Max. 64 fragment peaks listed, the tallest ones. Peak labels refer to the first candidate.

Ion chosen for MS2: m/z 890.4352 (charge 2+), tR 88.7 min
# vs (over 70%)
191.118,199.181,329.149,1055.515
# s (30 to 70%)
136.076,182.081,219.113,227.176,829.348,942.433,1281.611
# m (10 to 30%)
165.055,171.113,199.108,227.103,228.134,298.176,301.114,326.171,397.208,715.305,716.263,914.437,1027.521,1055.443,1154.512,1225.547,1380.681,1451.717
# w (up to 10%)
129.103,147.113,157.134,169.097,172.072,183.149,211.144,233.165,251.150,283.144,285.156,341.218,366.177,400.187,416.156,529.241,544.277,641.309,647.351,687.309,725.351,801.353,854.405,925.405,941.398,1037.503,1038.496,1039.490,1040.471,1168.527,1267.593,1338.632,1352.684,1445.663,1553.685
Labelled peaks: [(136.076, "immonium Y"), (171.113, "int VA"), (172.072, "int NG"), (182.081, "y1"), (183.149, "int LP-CO"), (191.118, "int AF-CO"), (199.108, "int PE-CO"), (199.181, "a2"), (211.144, "int LP"), (219.113, "int AF"), (227.103, "int PE"), (227.176, "b2"), (228.134, "int LN"), (251.150, "int HL"), (285.156, "int LNG"), (301.114, "int NGE"), (326.171, "int PEV"), (329.149, "y2"), (341.218, "b3"), (366.177, "int DHL"), (397.208, "int PEVA"), (400.187, "y3"), (416.156, "int YDH"), (529.241, "int YDHL"), (544.277, "int PEVAF"), (641.309, "b11^2"), (725.351, "y6"), (914.437, "a8"), (925.405, "b8-NH3"), (942.433, "b8"), (1027.521, "a9"), (1037.503, "b9-H2O"), (1038.496, "b9-NH3"), (1039.490, "b9-NH3 13C"), (1055.515, "b9"), (1281.611, "b11"), (1352.684, "a12"), (1380.681, "b12"), (1451.717, "b13"), (1553.685, "y13")]
Suggested sequence: ILNGEYDHLPEVAFY, secure
Modified residues: none; Formula: C84H118N18O25; Calculated monoisotopic mass: 1778.8516 Da; Bonds covered: 8 of 14; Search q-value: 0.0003; Termini: one end was not made by the enzyme; Order not fixed by the main ion series: G4-H8, P10-E11

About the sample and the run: The enzyme used for digestion was trypsin. These spectra were measured on Q Exactive.